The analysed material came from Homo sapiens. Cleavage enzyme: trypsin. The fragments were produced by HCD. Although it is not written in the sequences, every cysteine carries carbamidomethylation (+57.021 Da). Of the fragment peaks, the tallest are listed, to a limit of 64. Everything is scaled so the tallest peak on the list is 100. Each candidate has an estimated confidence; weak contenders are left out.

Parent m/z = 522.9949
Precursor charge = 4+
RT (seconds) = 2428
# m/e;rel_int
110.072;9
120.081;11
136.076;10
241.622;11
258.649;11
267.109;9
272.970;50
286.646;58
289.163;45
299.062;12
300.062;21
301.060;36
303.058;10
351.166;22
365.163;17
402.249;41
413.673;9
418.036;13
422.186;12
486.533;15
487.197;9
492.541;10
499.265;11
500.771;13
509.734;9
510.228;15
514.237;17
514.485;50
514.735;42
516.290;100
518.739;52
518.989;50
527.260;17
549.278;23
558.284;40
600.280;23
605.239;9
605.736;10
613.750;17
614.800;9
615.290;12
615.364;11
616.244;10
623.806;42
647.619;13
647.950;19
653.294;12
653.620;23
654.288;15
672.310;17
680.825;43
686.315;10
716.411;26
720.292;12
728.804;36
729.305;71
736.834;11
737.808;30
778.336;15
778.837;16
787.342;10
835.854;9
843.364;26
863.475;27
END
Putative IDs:
- IEHGYENMN[Deamidated]HFTVNLNR, 0.99
Modifications: deamidation on N9
Matched intensity: 60%
Cleavages seen: 11 of 16
Protein: Tripartite motif-containing protein 55 (TRIM55, Q9BYV6)
Position in protein: 300-316
Organism: Homo sapiens
Identified fragments:
imm H 110.072
imm F 120.081
imm Y 136.076
y4 2+ 258.649
int(EH) 267.109
y2 289.163
b6 2+ 365.163
y3 402.249
b7-NH3 2+ 413.673
b7 2+ 422.186
int(EHGY) 487.197
y4-NH3 499.265
y8 2+ 500.771
y4 516.290
p-NH3 4+ 518.739
p-NH3 4+ isotope 518.989
y9-H2O 2+ 549.278
y9 2+ 558.284
b5 600.280
b10-NH3 2+ 605.239
b10-NH3 2+ isotope 605.736
b10 2+ 613.750
y10-H2O 2+ 614.800
y10-NH3 2+ 615.290
y5 615.364
y10 2+ 623.806
y11-NH3 2+ 672.310
y11 2+ 680.825
y6 716.411
b12-H2O 2+ 728.804
y12-NH3 2+ 736.834
b12 2+ 737.808
b13-H2O 2+ 778.336
b13-NH3 2+ 778.837
b13 2+ 787.342
b14-NH3 2+ 835.854
b7 843.364
y7 863.475